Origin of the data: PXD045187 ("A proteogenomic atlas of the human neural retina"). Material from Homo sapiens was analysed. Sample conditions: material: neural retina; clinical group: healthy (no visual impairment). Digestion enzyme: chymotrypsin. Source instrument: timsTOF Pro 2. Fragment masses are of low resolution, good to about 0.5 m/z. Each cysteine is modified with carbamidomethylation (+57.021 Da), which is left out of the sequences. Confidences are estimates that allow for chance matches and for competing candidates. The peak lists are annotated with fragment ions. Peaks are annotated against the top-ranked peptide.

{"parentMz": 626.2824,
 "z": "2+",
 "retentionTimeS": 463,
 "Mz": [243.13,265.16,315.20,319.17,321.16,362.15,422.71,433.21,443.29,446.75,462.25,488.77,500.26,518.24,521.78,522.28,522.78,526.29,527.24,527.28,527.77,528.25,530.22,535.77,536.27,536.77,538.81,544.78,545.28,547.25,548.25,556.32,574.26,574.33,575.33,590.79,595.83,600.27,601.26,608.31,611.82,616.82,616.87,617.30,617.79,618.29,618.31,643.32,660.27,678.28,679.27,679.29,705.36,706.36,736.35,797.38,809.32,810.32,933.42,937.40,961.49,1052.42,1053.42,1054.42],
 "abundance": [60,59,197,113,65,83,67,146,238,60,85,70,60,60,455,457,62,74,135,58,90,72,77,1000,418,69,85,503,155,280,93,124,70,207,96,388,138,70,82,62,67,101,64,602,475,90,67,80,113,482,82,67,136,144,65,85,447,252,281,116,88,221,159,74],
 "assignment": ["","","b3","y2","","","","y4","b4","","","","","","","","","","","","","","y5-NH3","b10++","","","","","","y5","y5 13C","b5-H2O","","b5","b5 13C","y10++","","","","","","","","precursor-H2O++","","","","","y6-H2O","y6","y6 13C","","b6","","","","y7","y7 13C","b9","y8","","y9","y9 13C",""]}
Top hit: AKDKMMNGGHY 99%
Molecular formula: C52H82N16O16S2
Error: -2.7 ppm
Explained intensity: 53%
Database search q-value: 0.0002
Taxon: Homo sapiens
Neutral mass: 1250.550 Da
Residues whose order the peaks leave open: none